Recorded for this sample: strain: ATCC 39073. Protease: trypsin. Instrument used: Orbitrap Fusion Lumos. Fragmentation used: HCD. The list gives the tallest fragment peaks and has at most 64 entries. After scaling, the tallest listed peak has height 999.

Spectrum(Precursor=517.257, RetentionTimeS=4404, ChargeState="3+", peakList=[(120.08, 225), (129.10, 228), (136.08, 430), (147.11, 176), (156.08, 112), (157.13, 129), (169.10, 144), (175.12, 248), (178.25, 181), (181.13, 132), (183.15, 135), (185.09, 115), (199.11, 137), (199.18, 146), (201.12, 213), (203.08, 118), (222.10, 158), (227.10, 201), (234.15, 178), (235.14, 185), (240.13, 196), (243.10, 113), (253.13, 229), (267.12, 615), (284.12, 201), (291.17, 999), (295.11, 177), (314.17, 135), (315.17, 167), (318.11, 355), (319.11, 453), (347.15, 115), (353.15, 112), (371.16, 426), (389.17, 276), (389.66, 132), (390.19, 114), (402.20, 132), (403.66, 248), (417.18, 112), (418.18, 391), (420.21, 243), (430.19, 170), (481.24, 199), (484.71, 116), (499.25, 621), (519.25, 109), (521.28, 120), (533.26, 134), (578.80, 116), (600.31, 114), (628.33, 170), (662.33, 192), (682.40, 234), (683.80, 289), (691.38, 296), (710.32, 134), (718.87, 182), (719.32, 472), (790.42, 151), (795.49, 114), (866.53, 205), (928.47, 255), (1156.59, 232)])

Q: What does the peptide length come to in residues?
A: It contains 13 residues.

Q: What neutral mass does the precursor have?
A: With 1.00728 as the proton mass, (m/z − 1.00728) × 3 = 1548.749 Da.

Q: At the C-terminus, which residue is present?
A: K, that is, lysine.

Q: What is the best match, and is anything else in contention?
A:
* MYVDLDDLHTLSK: 99%

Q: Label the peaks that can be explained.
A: 129.10 y(1)-H2O, 136.08 immonium Y, 147.11 y(1), 234.15 y(2), 267.12 a(2), 295.11 b(2), 521.28 y(9)++, 578.80 y(10)++, 628.33 y(11)++, 928.47 y(8), 1156.59 y(10)

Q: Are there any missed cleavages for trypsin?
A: Zero missed sites.

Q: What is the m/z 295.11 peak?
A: m/z 295.11 is labelled b(2), which refers to the first 2 residues (MY), charge 1+.